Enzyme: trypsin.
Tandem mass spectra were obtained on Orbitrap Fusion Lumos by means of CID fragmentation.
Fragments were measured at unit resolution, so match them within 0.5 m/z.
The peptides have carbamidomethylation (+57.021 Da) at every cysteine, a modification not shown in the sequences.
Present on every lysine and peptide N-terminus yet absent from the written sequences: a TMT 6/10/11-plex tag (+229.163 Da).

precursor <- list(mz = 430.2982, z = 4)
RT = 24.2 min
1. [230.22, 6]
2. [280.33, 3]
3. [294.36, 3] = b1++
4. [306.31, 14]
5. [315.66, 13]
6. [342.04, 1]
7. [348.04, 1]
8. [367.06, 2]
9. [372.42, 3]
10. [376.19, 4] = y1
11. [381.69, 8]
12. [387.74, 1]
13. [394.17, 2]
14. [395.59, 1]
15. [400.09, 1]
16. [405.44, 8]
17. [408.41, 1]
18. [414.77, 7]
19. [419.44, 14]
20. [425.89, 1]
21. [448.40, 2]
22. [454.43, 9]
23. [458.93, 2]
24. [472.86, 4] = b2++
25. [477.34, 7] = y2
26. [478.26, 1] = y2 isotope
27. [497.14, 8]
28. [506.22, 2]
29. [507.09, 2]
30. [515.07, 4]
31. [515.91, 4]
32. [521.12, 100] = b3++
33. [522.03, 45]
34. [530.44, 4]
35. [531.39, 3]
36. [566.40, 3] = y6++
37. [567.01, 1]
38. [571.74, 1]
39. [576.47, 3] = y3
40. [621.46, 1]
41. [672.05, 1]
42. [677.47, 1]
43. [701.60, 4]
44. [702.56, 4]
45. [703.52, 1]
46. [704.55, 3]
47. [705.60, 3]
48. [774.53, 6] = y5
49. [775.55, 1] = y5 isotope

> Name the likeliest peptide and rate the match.
KKPTVTK
P(correct): 99%

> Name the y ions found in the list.
y1, y2, y3, y5 and y6.

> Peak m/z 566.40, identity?
That peak, m/z 566.40, is y6++: the last 6 residues (KPTVTK), charge 2+.

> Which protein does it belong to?
Translocating chain-associated membrane protein 1 (TRAM1, Q15629), residues 336 to 342.

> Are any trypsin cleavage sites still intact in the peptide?
1: after K1.